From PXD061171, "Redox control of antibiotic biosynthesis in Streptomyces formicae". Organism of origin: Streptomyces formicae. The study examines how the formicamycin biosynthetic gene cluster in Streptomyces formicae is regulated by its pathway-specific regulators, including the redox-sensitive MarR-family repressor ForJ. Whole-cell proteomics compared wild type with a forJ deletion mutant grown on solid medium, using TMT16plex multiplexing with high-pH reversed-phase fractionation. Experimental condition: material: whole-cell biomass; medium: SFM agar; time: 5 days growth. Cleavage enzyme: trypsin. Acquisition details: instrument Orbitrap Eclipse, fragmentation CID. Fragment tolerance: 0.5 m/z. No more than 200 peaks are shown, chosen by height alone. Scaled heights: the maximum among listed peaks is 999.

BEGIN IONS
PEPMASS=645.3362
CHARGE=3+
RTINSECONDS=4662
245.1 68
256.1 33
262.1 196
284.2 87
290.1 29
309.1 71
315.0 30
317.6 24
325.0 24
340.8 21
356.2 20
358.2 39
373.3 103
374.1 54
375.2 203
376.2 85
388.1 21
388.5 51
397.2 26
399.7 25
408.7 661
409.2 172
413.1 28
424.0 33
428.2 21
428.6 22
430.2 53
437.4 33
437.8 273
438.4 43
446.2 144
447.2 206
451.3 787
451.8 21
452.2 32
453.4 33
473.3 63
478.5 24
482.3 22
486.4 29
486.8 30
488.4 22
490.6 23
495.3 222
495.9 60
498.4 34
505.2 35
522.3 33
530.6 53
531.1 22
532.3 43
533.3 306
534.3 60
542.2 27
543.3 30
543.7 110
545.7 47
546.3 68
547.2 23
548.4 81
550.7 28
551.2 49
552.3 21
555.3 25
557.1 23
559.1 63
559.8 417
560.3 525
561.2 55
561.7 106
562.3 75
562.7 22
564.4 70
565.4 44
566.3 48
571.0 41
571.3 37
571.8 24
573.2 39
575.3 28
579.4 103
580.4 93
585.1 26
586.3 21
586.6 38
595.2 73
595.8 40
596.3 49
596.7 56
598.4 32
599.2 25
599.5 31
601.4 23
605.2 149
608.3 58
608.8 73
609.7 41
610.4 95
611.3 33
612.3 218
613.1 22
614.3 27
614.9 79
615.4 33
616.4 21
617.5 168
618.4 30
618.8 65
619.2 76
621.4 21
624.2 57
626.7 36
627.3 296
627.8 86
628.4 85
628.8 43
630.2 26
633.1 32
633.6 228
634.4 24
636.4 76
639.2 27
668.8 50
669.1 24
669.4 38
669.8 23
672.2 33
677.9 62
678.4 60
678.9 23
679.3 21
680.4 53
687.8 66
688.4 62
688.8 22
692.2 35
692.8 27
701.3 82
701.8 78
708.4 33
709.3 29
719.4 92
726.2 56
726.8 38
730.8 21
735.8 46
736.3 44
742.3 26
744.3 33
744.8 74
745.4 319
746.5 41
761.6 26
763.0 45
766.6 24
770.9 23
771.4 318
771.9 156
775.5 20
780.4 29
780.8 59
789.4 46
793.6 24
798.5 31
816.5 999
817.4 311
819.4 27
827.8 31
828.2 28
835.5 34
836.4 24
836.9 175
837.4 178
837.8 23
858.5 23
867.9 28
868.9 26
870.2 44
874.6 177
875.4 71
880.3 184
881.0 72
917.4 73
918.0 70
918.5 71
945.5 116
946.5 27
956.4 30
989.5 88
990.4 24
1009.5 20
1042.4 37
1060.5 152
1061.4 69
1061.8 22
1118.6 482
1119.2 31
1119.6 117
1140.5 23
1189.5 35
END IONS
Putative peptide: (tmtpro)-AALGQEDEPWSALSR, probability 99%
Chemical formula: C78[13C]7H133N21[15N]2O28
Calculated mass: 1932.9866 Da
Mass error: +0.1 ppm
Matched intensity: 41%
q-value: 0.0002
Taxon: Streptomyces formicae
Observed mass: 1932.987 Da
Labelled peaks: 262.1 [y2], 373.3 [b5 2+], 375.2 [y3], 408.7 [y7 2+], 446.2 [y4], 447.2 [b2], 495.3 [b7 2+], 533.3 [y5], 534.3 [y5 isotope], 559.8 [b8 2+], 560.3 [b3], 561.2 [b3 isotope], 617.5 [b4], 618.4 [b4 isotope], 701.3 [b10 2+ or y6-H2O], 719.4 [y6], 745.4 [b5], 746.5 [b5 isotope], 816.5 [y7], 817.4 [y7 isotope], 837.4 [b13 2+], 874.6 [b6], 875.4 [b6 isotope], 880.3 [b14 2+], 945.5 [y8], 946.5 [y8 isotope], 989.5 [b7], 990.4 [b7 isotope], 1060.5 [y9], 1061.4 [y9 isotope], 1118.6 [b8]